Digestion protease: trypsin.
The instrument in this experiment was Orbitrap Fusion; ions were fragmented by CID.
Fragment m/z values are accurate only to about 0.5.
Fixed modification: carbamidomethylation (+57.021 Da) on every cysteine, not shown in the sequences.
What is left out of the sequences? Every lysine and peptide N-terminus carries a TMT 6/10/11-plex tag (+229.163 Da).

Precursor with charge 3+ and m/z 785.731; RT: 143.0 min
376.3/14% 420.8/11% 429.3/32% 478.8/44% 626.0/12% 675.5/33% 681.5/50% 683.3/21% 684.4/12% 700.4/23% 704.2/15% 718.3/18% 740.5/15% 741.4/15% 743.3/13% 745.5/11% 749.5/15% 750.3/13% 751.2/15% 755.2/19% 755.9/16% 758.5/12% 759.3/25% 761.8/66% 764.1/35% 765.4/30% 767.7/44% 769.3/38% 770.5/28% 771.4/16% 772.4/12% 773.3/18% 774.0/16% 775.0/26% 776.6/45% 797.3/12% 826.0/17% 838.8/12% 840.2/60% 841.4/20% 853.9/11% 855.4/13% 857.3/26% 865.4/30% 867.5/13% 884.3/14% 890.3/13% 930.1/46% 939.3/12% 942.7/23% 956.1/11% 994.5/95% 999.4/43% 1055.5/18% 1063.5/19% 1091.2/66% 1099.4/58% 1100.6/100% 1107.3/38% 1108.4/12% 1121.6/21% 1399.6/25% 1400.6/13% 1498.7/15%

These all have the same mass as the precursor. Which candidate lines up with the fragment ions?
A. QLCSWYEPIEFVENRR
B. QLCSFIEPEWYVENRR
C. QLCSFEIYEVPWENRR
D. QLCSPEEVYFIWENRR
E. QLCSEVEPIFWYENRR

Option C, QLCSFEIYEVPWENRR.

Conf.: high
Fragment assignments:
* 857.3 = y6
* 429.3 = y6++
* 478.8 = y7++ +V
* 681.5 = y10++ +IYE
* 942.7 = y14++
* 999.4 = y15++ +L
* 718.3 = b4
* 865.4 = b5 +F
* 994.5 = b6 +E
* 1107.3 = b7 +I
* 1399.6 = b9 +YE
* 1498.7 = b10 +V
* 956.1 = b13++ +PWE
* 1091.2 = b15++ +NR
* 743.3 = y5-NH3
* 700.4 = b9++ or b4-H2O
* 1108.4 = b7 iso1
* 1400.6 = b9 iso1